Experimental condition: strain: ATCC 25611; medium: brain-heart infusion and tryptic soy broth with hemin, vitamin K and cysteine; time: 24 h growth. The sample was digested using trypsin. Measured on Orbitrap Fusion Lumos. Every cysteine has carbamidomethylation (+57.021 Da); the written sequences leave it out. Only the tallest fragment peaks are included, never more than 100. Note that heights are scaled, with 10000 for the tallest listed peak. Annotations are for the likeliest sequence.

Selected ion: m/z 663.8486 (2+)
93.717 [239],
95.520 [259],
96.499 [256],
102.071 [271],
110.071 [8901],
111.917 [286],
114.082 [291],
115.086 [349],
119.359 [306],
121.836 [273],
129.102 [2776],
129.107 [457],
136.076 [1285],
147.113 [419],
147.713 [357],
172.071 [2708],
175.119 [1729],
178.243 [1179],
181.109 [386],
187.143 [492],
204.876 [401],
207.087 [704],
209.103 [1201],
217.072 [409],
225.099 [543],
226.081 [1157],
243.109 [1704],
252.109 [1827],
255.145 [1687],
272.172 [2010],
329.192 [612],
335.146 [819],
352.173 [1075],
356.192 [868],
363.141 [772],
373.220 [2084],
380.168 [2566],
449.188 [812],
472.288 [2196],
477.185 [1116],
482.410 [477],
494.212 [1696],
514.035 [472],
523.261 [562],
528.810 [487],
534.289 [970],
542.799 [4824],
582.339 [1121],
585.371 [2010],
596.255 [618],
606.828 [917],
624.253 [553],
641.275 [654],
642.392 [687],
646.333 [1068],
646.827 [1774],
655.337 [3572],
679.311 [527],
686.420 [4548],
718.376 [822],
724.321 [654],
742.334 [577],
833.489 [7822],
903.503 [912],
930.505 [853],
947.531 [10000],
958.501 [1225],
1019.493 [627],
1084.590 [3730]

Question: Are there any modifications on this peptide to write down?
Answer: No.

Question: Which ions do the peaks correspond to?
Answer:
immonium H	110.071
b2	172.071
y1	175.119
AH-CO internal	181.109
AH internal	209.103
b3-H2O	225.099
b3-NH3	226.081
b3	243.109
HN internal	252.109
y2-NH3	255.145
y2	272.172
a4	352.173
y3-NH3	356.192
b4-NH3	363.141
y3	373.220
b4	380.168
y4	472.288
b5-NH3	477.185
b5	494.212
y9-NH3++	534.289
y9++	542.799
y5	585.371
y11++	606.828
b6-NH3	624.253
b6	641.275
precursor-NH3++	655.337
y6	686.420
b7-H2O	724.321
b7	742.334
y7	833.489
y8-NH3	930.505
y8	947.531
y9	1084.590

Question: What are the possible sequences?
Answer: NGAHNFTIVTPR
Confidence: 99%

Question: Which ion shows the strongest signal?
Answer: mz=947.531; ion=y8; description=the last 8 residues (NFTIVTPR), charge 1+

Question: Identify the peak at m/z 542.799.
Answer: m/z 542.799 is labelled y9++, which refers to the last 9 residues (HNFTIVTPR), charge 2+.

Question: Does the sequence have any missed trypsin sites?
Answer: No missed cleavages.